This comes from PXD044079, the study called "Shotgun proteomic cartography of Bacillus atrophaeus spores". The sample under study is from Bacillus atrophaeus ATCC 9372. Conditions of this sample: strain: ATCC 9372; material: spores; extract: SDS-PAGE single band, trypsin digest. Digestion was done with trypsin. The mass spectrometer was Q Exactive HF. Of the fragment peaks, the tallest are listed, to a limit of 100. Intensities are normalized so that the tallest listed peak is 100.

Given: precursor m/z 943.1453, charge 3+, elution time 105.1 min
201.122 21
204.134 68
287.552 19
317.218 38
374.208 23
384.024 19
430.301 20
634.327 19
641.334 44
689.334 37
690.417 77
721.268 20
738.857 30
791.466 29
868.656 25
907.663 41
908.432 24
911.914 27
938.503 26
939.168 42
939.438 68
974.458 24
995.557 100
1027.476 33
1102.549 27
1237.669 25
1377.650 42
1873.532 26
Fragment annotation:
y2: 204.13
y3: 317.22
y4: 430.30
y6: 690.42
y7: 791.47
y9: 995.56
y11: 1237.67
b5: 641.33
b9: 1102.55
b11: 1377.65
b11(2+): 689.33
b12(2+): 738.86
b15-NH3(2+): 908.43
a2: 201.12
int PYL: 374.21
Best match: LDKFHPSNYFQVNNQGFTPYLIGK (prob. 90%)
Modifications: none
Molecular formula: C133H191N33O36
Calculated monoisotopic mass: 2826.4129 Da
Share of listed intensity explained: 61%
Cleavages seen: 11 of 23
Protein: Protein DltD (BATR1942_17225, A0ABM5M2B4)
Residues: 75-98
Protein's organism: Bacillus atrophaeus
Neutral mass: 2826.414 Da